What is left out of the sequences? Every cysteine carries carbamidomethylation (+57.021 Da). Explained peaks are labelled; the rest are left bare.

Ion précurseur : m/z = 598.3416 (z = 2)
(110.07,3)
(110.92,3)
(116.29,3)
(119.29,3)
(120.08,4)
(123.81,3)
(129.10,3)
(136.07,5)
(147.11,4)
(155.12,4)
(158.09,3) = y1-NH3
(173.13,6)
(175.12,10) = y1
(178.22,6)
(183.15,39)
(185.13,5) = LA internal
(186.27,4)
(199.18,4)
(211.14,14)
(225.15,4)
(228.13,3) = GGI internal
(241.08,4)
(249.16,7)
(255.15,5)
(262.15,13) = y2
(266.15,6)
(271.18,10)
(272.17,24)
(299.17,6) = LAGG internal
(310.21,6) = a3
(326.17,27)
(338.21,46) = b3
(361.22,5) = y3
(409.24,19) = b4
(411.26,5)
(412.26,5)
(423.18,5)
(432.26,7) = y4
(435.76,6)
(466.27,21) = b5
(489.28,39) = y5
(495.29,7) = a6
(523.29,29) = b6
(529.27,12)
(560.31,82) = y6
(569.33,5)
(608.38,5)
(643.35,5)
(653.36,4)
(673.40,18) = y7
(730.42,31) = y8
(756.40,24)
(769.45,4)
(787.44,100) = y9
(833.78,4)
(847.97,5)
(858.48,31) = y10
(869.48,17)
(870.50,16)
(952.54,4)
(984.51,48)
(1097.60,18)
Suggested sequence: (-17.03)-QLLAGGIAGAVSR
Posterior probability: 99%
Chemical formula: C52H90N16O16
Theoretical neutral mass: 1194.6721 Da
Precursor error: -2.9 ppm
Share of listed intensity explained: 56%
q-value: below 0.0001
Protein: Mitochondrial adenyl nucleotide antiporter SLC25A24 (SLC25A24, Q6NUK1)
Residues: 197-209
Species: Homo sapiens

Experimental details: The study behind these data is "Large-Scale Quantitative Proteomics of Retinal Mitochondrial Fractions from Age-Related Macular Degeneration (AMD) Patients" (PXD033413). Taxon: Homo sapiens. The digest was prepared with trypsin. MS used: Orbitrap Fusion Lumos.